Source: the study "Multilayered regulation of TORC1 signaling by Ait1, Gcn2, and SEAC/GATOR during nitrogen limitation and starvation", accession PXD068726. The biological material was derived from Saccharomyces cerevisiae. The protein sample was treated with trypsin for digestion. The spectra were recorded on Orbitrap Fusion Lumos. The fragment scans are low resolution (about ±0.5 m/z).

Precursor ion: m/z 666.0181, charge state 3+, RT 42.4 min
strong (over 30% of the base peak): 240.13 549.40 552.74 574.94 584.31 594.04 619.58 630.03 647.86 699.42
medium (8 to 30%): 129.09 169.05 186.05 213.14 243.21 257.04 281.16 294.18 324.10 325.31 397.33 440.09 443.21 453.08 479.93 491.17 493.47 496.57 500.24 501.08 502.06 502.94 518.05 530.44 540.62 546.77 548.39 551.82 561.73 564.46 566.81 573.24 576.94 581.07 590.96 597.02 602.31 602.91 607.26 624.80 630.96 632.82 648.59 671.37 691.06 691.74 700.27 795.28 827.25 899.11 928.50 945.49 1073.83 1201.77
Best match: EQQNVPVQQQQQGQTKK (prob. 90%)
PTMs: none | Precursor mass error: +9.6 ppm | Share of listed intensity explained: 18% | Bond coverage: 5 of 16 | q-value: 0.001 | Source protein: OTU domain-containing protein 2 (OTU2, P38747) | Location: 101-117
Fragment annotation:
| m/z | ion |
|---|---|
| 129.09 | y1-H2O+ |
| 240.13 | b2-H2O+ |
| 281.16 | y5++ |
| 500.24 | b4+ |
| 671.37 | y6-H2O+ |
| 699.42 | y12++ |
| 795.28 | b7+ |
| 945.49 | y8+ |
| 1201.77 | y10+ |